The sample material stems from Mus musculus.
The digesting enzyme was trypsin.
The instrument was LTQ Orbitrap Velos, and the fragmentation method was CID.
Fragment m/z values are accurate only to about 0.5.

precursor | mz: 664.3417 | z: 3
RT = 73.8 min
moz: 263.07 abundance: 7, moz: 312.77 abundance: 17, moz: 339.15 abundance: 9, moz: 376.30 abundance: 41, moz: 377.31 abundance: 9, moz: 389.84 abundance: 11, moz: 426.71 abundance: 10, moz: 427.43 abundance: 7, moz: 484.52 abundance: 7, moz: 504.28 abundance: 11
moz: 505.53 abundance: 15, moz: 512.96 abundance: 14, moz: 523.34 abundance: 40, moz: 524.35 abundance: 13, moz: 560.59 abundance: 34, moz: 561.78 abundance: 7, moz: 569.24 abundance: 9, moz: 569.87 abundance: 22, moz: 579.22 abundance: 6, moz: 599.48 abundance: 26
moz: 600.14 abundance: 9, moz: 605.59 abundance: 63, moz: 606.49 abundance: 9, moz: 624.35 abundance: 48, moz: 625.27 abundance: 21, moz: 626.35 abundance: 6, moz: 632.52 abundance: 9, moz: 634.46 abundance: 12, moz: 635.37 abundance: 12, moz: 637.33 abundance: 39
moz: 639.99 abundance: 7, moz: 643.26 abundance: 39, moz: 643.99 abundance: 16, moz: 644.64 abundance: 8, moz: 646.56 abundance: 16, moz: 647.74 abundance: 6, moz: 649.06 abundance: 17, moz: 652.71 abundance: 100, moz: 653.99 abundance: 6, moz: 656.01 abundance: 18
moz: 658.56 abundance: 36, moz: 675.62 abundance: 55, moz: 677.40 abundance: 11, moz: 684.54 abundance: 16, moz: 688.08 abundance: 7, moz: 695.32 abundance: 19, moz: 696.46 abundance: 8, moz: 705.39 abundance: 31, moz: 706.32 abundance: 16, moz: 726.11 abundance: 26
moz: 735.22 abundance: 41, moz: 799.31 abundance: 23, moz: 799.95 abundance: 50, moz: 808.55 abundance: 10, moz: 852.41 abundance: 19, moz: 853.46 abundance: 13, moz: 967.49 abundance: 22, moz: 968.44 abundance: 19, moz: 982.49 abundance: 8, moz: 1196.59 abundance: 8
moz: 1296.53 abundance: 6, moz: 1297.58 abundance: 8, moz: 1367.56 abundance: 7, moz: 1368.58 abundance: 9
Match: (tmt)-GLYAAFDC(nem)TATM(ox)K(tmt)
Match confidence: secure, 99%
Mods: a TMT 6/10/11-plex tag on the N-terminus, N-ethylmaleimide on C8, oxidation on M12 and a TMT 6/10/11-plex tag on K13 | Formula: C83[13C]8H141N17[15N]2O26S2 | Monoisotopic mass: 1989.9946 Da | Error: +4.4 ppm | Explained intensity: 50% | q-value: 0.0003 | Residues the ladder does not order: G1-A4, C8-T9
Ions assigned:
- y3^2+, 312.77
- y1, 376.30
- y1 13C, 377.31
- b6^2+, 426.71
- b7^2+, 484.52
- y6^2+, 512.96
- y2, 523.34
- y2 13C, 524.35
- y3, 624.35
- y3 13C, 625.27
- b4, 634.46
- b9-H2O^2+, 639.99
- y8^2+, 643.99
- b9^2+, 649.06
- precursor-H2O^3+, 658.56
- b10-H2O^2+, 675.62
- y4-H2O or a5, 677.40
- b10^2+, 684.54
- y4, 695.32
- y4 13C, 696.46
- b5, 705.39
- b5 13C, 706.32
- b11-H2O^2+, 726.11
- b11^2+, 735.22
- b12-H2O^2+, 799.31
- b12^2+, 808.55
- b6, 852.41
- b7, 967.49
- b9, 1296.53
- b10, 1367.56